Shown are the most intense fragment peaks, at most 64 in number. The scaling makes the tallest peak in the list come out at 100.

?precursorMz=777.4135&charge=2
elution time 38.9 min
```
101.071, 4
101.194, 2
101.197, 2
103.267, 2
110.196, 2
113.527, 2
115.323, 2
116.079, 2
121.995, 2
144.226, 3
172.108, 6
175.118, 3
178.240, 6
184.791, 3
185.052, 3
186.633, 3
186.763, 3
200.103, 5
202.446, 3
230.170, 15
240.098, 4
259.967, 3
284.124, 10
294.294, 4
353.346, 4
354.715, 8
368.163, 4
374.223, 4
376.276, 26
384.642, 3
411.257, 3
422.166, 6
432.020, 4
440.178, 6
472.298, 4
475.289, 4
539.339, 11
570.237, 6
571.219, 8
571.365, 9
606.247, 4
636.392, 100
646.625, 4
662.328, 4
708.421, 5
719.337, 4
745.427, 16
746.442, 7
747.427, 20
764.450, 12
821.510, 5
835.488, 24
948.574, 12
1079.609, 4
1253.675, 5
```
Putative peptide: QATSSMLAQPYK[TMT6plex], probability 99%
PTMs: a TMT 6/10/11-plex tag on K12; Molecular formula: C65[13C]4H113N16[15N]O21S; Calculated monoisotopic mass: 1552.8122 Da; Precursor mass error: +0.1 ppm; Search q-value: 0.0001; Species: Felis catus; Precursor neutral mass: 1552.812 Da; Stretches of unproven order: Q1-A2
Fragment annotation: a1+ = 101.071; a2+ = 172.108; b2+ = 200.103; intact tag = 230.170; b3-NH3+ = 284.124; y1+ = 376.276; y2+ = 539.339; y3+ = 636.392; b7+ = 719.337; y4-H2O+ = 746.442; y4-NH3+ = 747.427; y4+ = 764.450; y5+ = 835.488; y6+ = 948.574; y7+ = 1079.609; y9+ = 1253.675

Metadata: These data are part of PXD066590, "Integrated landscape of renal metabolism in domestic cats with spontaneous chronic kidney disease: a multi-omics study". Species of origin: Felis catus. Recorded for this sample: material: kidney medulla. Digestion protease: trypsin. Data acquired on Orbitrap Fusion Lumos.